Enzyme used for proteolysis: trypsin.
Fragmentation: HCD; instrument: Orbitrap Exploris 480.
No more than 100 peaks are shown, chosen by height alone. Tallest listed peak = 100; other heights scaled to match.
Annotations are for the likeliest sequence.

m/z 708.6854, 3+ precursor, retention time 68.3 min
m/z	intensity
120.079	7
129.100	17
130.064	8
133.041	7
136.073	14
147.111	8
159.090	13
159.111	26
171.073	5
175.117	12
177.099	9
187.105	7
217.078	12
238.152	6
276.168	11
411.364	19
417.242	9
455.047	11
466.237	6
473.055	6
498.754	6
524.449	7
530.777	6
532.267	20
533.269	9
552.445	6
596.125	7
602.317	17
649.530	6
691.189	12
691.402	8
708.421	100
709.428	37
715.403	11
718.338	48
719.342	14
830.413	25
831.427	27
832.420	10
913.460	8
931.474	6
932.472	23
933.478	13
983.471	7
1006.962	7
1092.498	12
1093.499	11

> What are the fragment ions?
imm C(cam) at 133.041, imm W at 159.090, y1 at 175.117, internal DT at 217.078, y3 at 417.242, b9²⁺ at 466.237, y4 at 532.267, y4 M+1 at 533.269, b6 at 602.317, b7 at 715.403, y5 at 718.338, y5 M+1 at 719.342, y6 at 831.427, b9-H2O at 913.460, b9 at 931.474, y7 at 932.472, y7 M+1 at 933.478, y8 at 1092.498, y8 M+1 at 1093.499

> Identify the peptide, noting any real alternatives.
1. RIGTSSIDTTC[Carbamidomethyl]TIWDIER: 99%